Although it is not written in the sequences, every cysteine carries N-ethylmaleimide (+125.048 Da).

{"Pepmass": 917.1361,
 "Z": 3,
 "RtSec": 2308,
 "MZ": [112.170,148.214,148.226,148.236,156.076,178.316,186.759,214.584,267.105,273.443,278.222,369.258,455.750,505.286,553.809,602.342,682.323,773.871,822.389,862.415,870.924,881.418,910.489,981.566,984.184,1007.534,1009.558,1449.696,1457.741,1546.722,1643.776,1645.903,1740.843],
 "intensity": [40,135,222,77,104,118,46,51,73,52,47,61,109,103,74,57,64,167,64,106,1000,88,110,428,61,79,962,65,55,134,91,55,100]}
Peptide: LVRPGMQQVPPPPSQQQAQGQNVQH
Posterior probability: 90%
Next best: nothing close
Chemical formula: C117H189N39O36S
Error: -0.5 ppm
Share of listed intensity explained: 79%
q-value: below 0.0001
From protein: Mitogen-activated protein kinase (AAT19DRAFT_15052, A0A2T0A9Q7)
Order not fixed by the main ion series: L1-R3, P4-Q8, P13-Q17, A18-Q19, G20-Q24
Identified fragments:
y1 156.076
y2-NH3 267.105
b3 369.258
b8 2+ 455.750
b9 2+ 505.286
b10 2+ 553.809
b11 2+ 602.342
y6 682.323
y14 2+ 773.871
y15 2+ 822.389
y16-NH3 2+ 862.415
y16 2+ 870.924
y8 881.418
b8 910.489
a9 981.566
b9 1009.558
y13 1449.696
y14 1546.722
y15 1643.776
y16 1740.843

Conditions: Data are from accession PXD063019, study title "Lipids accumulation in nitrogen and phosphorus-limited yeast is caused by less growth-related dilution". The study's record names Yarrowia lipolytica and Rhodotorula toruloides. Conditions of this sample: strain: IFO0880; material: cells; method: label-free data-dependent acquisition, Orbitrap Fusion Lumos. Protease: trypsin. The method of fragmentation was HCD.